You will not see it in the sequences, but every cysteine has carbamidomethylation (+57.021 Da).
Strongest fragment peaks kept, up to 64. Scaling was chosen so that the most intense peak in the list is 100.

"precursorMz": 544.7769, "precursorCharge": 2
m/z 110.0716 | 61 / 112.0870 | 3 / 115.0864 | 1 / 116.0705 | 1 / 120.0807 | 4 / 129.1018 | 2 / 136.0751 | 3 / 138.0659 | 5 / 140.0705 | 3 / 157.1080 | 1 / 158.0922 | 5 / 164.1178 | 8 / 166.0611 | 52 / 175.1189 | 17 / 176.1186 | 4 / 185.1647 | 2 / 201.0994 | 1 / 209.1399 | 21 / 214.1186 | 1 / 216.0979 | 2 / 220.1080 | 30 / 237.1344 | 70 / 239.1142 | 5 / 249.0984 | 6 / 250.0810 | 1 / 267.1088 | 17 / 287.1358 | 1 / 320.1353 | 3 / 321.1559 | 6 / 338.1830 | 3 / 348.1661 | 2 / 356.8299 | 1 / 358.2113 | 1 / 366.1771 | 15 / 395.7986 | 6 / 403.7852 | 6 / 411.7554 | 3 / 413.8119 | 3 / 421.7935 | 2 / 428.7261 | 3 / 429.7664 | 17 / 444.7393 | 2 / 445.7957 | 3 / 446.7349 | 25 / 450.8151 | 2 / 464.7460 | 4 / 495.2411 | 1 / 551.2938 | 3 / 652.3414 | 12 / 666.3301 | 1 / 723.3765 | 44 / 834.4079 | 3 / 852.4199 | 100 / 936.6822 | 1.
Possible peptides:
1) VHEATNVYR - 0.99
Formula: C47H73N15O15
Calculated mass: 1087.5411 Da
Precursor mass error: -1.7 ppm
Intensity explained: 67%
Cleavages seen: 7 of 8
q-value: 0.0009
Protein: Sulfate adenylyltransferase (sat, Q31RJ2)
Position in protein: 129-137
Organism: Synechococcus elongatus
Precursor neutral mass: 1087.539 Da
Order taken from the database: N6-V7
Labelled peaks:
m/z 110.0716 | 61 = immonium H / 112.0870 | 3 = immonium R-NH3 / 115.0864 | 1 = unassigned / 116.0705 | 1 = unassigned / 120.0807 | 4 = unassigned / 129.1018 | 2 = unassigned / 136.0751 | 3 = immonium Y / 138.0659 | 5 = unassigned / 140.0705 | 3 = unassigned / 157.1080 | 1 = y1-H2O / 158.0922 | 5 = y1-NH3 / 164.1178 | 8 = unassigned / 166.0611 | 52 = unassigned / 175.1189 | 17 = y1 / 176.1186 | 4 = unassigned / 185.1647 | 2 = unassigned / 201.0994 | 1 = unassigned / 209.1399 | 21 = a2 / 214.1186 | 1 = int NV / 216.0979 | 2 = int TN / 220.1080 | 30 = unassigned / 237.1344 | 70 = b2 / 239.1142 | 5 = int HE-CO / 249.0984 | 6 = int HE-H2O / 250.0810 | 1 = unassigned / 267.1088 | 17 = int HE / 287.1358 | 1 = int ATN / 320.1353 | 3 = unassigned / 321.1559 | 6 = y2-NH3 / 338.1830 | 3 = y2 / 348.1661 | 2 = b3-H2O / 356.8299 | 1 = unassigned / 358.2113 | 1 = unassigned / 366.1771 | 15 = b3 / 395.7986 | 6 = unassigned / 403.7852 | 6 = unassigned / 411.7554 | 3 = unassigned / 413.8119 | 3 = unassigned / 421.7935 | 2 = unassigned / 428.7261 | 3 = unassigned / 429.7664 | 17 = unassigned / 444.7393 | 2 = unassigned / 445.7957 | 3 = unassigned / 446.7349 | 25 = unassigned / 450.8151 | 2 = unassigned / 464.7460 | 4 = unassigned / 495.2411 | 1 = y8++ / 551.2938 | 3 = y4 / 652.3414 | 12 = y5 / 666.3301 | 1 = unassigned / 723.3765 | 44 = y6 / 834.4079 | 3 = y7-H2O / 852.4199 | 100 = y7 / 936.6822 | 1 = unassigned.

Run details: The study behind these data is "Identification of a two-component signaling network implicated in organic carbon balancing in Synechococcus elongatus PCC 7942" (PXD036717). Biological source: Synechococcus elongatus PCC 7942 = FACHB-805. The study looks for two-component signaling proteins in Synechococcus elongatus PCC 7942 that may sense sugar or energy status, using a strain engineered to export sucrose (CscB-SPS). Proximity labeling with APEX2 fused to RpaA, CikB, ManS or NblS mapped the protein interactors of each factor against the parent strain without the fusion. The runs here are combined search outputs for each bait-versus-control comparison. Sample details: strain: PCC 7942; material: cells; genotype: sucrose export strain (CscB-SPS); extract: streptavidin-enriched biotinylated proteins; comparison: ManS-APEX2 bait versus parent strain without fusion. The protease here was trypsin. These spectra were measured on Q Exactive. The peak lists were processed by MaxQuant, which moves fragments of known charge to their 1+ m/z.